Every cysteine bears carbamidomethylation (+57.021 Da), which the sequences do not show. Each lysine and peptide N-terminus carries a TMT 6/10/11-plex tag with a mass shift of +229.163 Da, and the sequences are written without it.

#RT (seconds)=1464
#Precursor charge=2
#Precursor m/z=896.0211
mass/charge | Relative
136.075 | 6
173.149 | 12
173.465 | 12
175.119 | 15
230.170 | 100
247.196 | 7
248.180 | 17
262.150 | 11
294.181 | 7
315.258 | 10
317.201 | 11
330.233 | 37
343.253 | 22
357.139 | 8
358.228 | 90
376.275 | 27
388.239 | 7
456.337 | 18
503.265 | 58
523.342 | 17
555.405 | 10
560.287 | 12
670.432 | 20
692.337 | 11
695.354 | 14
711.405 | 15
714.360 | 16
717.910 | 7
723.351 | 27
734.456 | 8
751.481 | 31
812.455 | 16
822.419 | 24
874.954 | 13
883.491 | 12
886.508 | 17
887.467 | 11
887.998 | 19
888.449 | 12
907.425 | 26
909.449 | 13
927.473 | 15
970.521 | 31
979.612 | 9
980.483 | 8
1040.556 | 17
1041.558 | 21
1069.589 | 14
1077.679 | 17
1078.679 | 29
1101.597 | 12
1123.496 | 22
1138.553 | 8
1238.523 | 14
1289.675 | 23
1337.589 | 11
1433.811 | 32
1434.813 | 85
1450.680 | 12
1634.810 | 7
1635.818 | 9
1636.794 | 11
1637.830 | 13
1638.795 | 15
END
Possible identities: {"QPGSDVNLPPVVLAR": "very likely, 90%"}
PTMs: only the fixed ones
Calculated monoisotopic mass: 1790.0253 Da
Mass error: +1.3 ppm
Explained intensity: 33%
Backbone bonds with an ion: 5 of 14
Species: Chaetomium thermophilum
Fragment assignments: {"175.119": "y1", "230.170": "tag ion", "294.181": "int PPV", "330.233": "a1", "357.139": "int PGSD", "358.228": "b1", "714.360": "b5", "734.456": "y7-NH3", "751.481": "y7", "927.473": "b7", "1040.556": "b8", "1041.558": "b8+i", "1077.679": "y10", "1433.811": "y14"}

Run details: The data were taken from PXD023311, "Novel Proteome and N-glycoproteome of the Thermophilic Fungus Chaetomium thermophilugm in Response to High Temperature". Species sampled: Thermochaetoides thermophila. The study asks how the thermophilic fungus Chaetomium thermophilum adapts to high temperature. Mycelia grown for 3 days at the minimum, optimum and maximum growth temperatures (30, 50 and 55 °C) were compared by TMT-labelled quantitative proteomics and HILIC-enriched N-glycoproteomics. The sample: strain: CGMCC 3.17990; material: mycelium; medium: CCM medium; time: 3 days growth; temperature: 30, 50 and 55 °C mixed in one TMT set; fraction: 11. Digestion was done with trypsin. These are HCD spectra acquired on Q Exactive Plus.